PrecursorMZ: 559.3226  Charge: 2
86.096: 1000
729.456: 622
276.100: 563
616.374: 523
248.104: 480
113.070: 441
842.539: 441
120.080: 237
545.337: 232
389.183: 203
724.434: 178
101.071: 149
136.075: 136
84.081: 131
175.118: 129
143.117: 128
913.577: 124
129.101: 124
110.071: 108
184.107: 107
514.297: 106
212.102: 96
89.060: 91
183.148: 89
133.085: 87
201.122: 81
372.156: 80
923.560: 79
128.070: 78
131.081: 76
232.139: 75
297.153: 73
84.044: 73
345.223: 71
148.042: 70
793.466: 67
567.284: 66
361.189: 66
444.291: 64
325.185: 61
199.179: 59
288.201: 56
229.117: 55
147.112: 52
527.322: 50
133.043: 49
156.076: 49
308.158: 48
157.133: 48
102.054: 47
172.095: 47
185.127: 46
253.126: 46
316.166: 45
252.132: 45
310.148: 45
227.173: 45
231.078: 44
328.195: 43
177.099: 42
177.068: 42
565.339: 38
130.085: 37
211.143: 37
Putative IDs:
* [Carbamidomethyl]-M[Oxidation]ALLATVLGR (90%)
PTMs: carbamidomethylation on the N-terminus and oxidation on M1 | Monoisotopic mass: 1116.6325 Da | Precursor error: -1.7 ppm | Bond coverage: 9 of 9 | Protein match: Multifunctional protein CAD (CAD, P27708) | Protein positions: 2215-2224 | Measured neutral mass: 1116.631 Da | Order not fixed by the main ion series: none
Fragment annotation: 86.10 (imm L/I), 157.13 (int. AL-CO), 175.12 (y1), 177.07 (a1), 185.13 (int. AL), 199.18 (int. LL-CO), 201.12 (int. TV), 212.10 (b2-CH4SO), 227.17 (int. LL), 232.14 (y2), 248.10 (a2), 276.10 (b2), 325.19 (b3-CH4SO), 328.20 (y3-NH3), 345.22 (y3), 361.19 (a3), 389.18 (b3), 444.29 (y4), 527.32 (y5-H2O), 545.34 (y5), 616.37 (y6), 729.46 (y7), 842.54 (y8), 913.58 (y9)

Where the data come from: The sample was sourced from Homo sapiens. Anti-FLAG M2 agarose pull-down of FLAG-CAD from HepG2 cells, washed in ammonium bicarbonate, on-bead DTT/IAA reduction-alkylation and trypsin digestion, C18 cleanup; LC-MS/MS on Q Exactive. Experimental condition: strain: HepG2; material: cell lysate; genotype: stable expression of FLAG-tagged CAD; treatment: pull-down with bait FLAG-CAD; extract: anti-FLAG M2 affinity purification, on-bead tryptic digest. Proteins were cut into peptides with trypsin. For these measurements the instrument was Q Exactive and fragmentation was done by HCD.